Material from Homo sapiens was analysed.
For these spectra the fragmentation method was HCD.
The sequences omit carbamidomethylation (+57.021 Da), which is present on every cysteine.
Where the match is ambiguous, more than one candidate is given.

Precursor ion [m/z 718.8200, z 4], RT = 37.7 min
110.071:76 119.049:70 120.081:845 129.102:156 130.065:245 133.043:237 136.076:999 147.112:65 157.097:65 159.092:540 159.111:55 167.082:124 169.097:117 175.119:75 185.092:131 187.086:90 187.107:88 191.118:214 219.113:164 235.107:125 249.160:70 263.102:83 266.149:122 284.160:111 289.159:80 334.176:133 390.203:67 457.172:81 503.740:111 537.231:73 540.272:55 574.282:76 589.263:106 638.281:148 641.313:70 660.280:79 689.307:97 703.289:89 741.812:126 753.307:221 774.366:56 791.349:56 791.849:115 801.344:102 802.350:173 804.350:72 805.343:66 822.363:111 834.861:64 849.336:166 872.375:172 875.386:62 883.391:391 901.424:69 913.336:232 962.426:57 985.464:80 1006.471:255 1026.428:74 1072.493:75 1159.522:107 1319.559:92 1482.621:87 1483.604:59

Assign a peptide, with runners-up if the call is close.
FDTGSSNLWVPSVYCSSLACTNHNR
Confidence: 90%
Runners-up: none in contention

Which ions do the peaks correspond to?
y1 175.119
y2 289.159
y4 540.272
y5 641.313
y6 801.344
y7 872.375
y8 985.464
y9 1072.493
y10 1159.522
y11 1319.559
y11(2+) 660.280
y12 1482.621
y12(2+) 741.812
y13(2+) 791.349
y14(2+) 834.861
y15(2+) 883.391
y15(3+) 589.263
b2 263.102
b8 822.363
b8-H2O 804.350
b8-NH3 805.343
a2 235.107
int(PS-CO) 157.097
int(SV-CO) 159.111
int(PS-H2O) 167.082
int(SV-H2O) 169.097
int(PS) 185.092
int(SV) 187.107
int(VPS-H2O) 266.149
int(VPS) 284.160
immonium H 110.071
immonium F 120.081
immonium C(cam) 133.043
immonium Y 136.076
immonium W 159.092

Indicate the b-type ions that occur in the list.
b2 and b8.

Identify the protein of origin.
Pepsin A-4 (PGA4, P0DJD7), residues 93 to 117 (shared; other genes: 2).

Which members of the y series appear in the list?
y1, y2, y4, y5, y6, y7, y8, y9, y10, y11, y12, y13, y14 and y15.